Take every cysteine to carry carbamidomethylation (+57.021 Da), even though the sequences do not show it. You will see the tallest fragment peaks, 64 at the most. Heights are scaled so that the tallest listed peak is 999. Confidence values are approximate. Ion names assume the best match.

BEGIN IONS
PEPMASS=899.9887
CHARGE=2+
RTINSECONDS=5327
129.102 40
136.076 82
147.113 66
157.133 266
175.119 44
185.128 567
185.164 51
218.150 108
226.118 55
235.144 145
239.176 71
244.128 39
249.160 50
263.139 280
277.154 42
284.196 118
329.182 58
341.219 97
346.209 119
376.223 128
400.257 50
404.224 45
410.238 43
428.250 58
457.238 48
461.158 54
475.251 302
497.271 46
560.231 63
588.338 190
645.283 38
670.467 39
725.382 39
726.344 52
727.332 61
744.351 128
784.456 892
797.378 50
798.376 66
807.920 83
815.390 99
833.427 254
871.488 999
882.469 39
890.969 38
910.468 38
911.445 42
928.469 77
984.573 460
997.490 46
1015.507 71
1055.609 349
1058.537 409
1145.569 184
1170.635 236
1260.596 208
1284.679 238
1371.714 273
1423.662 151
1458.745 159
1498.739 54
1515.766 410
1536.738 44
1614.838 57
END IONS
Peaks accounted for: 147.113 y1 +K, 218.150 y2 +A, 346.209 y3 +Q, 475.251 y4 +E, 588.338 y5 +I, 784.456 y7 +PV, 871.488 y8 +S, 984.573 y9 +L, 1055.609 y10 +A, 1170.635 y11 +D, 1284.679 y12 +N, 1371.714 y13 +S, 1458.745 y14 +S, 1515.766 y15 +G, 1614.838 y16 +V, 807.920 y16^2+, 185.128 b2 +AL, 284.196 b3 +V, 341.219 b4 +G, 428.250 b5 +S, 744.351 b8 +SND, 815.390 b9 +A, 928.469 b10 +L, 1015.507 b11 +S, 129.102 y1-H2O, 329.182 y3-NH3, 457.238 y4-H2O, 1498.739 y15-NH3, 410.238 b5-H2O, 497.271 b6-H2O, 726.344 b8-H2O, 727.332 b8-NH3, 797.378 b9-H2O, 910.468 b10-H2O, 911.445 b10-NH3, 997.490 b11-H2O, 157.133 a2, 400.257 a5, 890.969 precursor-H2O^2+, 226.118 internal-VGS-H2O, 244.128 internal-VGS
Interpretation: ALVGSSNDALSPVIEQAK
Probability: 90%
PTMs: none; Formula: C77H131N21O28; Mass error: +8.7 ppm; Backbone bonds with an ion: 15 of 17; Measured neutral mass: 1797.963 Da; Residues whose order the peaks leave open: A1-L2, P12-V13

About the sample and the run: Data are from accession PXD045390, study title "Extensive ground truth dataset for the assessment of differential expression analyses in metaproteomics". Proteolytic enzyme: trypsin. Instrument: Orbitrap Exploris 480 (fragmentation by HCD).